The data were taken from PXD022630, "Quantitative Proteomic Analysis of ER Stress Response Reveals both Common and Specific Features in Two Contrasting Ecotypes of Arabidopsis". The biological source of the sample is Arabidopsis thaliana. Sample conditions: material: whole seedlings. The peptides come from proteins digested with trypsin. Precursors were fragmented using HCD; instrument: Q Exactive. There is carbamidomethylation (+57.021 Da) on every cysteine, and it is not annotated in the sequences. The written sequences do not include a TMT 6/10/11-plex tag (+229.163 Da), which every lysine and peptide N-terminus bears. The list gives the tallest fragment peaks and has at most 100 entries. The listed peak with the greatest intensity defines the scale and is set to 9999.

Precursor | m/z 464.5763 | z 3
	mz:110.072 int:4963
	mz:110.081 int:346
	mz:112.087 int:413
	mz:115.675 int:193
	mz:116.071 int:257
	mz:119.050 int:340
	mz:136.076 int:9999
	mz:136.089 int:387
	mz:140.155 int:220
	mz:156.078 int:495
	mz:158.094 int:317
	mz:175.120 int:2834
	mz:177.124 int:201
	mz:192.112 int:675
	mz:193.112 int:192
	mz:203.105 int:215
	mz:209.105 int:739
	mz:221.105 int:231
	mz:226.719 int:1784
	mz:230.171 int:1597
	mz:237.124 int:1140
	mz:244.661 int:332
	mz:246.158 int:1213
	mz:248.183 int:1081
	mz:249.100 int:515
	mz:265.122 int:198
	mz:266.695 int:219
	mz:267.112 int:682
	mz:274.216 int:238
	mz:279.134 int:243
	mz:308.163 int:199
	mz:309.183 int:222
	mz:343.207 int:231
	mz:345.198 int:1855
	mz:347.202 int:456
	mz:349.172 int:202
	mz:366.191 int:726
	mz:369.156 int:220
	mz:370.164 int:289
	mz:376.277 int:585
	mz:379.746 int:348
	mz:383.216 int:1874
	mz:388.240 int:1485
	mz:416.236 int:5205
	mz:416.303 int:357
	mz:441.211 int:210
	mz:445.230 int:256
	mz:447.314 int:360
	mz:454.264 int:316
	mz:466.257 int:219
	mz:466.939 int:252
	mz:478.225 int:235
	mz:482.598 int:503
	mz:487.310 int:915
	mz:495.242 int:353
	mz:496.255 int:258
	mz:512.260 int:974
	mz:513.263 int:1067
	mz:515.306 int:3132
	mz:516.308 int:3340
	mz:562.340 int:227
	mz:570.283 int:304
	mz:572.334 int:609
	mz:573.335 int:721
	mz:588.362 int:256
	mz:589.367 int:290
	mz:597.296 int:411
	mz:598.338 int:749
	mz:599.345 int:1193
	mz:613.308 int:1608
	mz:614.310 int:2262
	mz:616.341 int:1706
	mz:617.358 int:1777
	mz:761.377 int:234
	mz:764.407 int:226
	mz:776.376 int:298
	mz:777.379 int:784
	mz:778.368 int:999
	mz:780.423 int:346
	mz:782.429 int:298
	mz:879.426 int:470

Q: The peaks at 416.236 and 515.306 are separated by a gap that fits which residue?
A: The observed gap, 99.070, agrees with the residue mass of valine (V), 99.068.

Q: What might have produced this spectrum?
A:
1. DAVTYTEHAR, 90%

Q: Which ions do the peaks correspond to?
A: immonium H at 110.07, immonium R-NH3 at 112.09, immonium Y at 136.08, y1-NH3 at 158.09, y1 at 175.12, y3++ at 192.11, HA internal at 209.11, intact tag at 230.17, TY-CO internal at 237.12, y2 at 246.16, EH-H2O internal at 249.10, TY internal at 265.12, EH internal at 267.11, b1 at 345.20, y3-NH3 at 366.19, y3 at 383.22, a2 at 388.24, b2 at 416.24, a3 at 487.31, y4 at 512.26, b3 at 515.31, b4-H2O at 598.34, y5 at 613.31, y6 at 776.38

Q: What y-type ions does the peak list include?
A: y1, y2, y3, y4, y5 and y6.

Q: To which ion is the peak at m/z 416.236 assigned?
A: m/z: 416.236 | Ion: b2 | Description: the first 2 residues (DA), charge 1+